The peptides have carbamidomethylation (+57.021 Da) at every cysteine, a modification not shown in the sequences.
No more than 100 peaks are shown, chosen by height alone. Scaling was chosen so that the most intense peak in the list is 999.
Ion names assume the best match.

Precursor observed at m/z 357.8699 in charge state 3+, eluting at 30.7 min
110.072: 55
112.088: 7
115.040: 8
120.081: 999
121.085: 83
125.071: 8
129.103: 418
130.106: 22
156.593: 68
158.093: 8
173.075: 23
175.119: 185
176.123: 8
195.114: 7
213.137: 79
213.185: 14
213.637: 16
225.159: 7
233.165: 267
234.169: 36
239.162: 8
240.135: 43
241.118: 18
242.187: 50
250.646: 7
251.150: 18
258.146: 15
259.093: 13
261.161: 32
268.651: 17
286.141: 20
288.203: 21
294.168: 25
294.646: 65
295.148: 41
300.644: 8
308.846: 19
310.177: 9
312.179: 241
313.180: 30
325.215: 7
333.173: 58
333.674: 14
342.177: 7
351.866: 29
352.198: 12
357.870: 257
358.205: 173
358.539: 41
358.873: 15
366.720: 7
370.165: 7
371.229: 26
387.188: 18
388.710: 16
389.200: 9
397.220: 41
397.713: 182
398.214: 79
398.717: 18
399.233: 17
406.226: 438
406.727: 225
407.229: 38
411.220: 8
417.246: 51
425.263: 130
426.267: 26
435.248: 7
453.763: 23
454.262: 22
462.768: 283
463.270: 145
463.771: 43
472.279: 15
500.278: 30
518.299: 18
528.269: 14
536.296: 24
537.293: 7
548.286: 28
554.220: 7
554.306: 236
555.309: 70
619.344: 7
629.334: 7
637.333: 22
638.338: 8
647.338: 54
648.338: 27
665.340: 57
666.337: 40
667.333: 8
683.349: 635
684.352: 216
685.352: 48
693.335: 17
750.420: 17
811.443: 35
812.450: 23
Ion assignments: 175.119 (y1) | 312.179 (y2) | 156.593 (y2++) | 425.263 (y3) | 213.137 (y3++) | 554.306 (y4) | 683.349 (y5) | 342.177 (y5++) | 811.443 (y6) | 406.226 (y6++) | 462.768 (y7++) | 308.846 (y7+++) | 261.161 (b2) | 518.299 (b4) | 647.338 (b5) | 158.093 (y1-NH3) | 294.168 (y2-H2O) | 536.296 (y4-H2O) | 268.651 (y4-H2O++) | 665.340 (y5-H2O) | 333.173 (y5-H2O++) | 397.220 (y6-H2O++) | 397.713 (y6-NH3++) | 453.763 (y7-H2O++) | 250.646 (b4-H2O++) | 629.334 (b5-H2O) | 233.165 (a2) | 619.344 (a5) | 351.866 (precursor-H2O+++) | 357.870 (precursor+++) | 240.135 (int(KE-H2O)) | 242.187 (int(LK)) | 251.150 (int(LH)) | 258.146 (int(KE)) | 259.093 (int(EE)) | 371.229 (int(LKE)) | 387.188 (int(KEE)) | 110.072 (imm(H)) | 112.088 (imm(R-NH3)) | 120.081 (imm(F)) | 121.085 (imm(F) isotope) | 176.123 (y1 isotope) | 213.637 (y3++ isotope) | 234.169 (a2 isotope) | 313.180 (y2 isotope) | 333.674 (y5-H2O++ isotope) | 352.198 (precursor-H2O+++ isotope) | 358.205 (precursor+++ isotope) | 358.539 (precursor+++ 2nd isotope) | 358.873 (precursor+++ 3rd isotope) | 398.214 (y6-NH3++ isotope) | 398.717 (y6-NH3++ 2nd isotope) | 406.727 (y6++ isotope) | 407.229 (y6++ 2nd isotope) | 426.267 (y3 isotope) | 454.262 (y7-H2O++ isotope) | 463.270 (y7++ isotope) | 463.771 (y7++ 2nd isotope) | 555.309 (y4 isotope) | 648.338 (b5 isotope) | 684.352 (y5 isotope) | 685.352 (y5 2nd isotope) | 812.450 (y6 isotope)
Plausible peptides:
1. FLKEELHR (99%)
Chemical formula: C49H78N14O13 | Mass error: +0.6 ppm | Taxon: Homo sapiens | Stretches of unproven order: none

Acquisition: Sample source (organism): Homo sapiens. The method of fragmentation was HCD.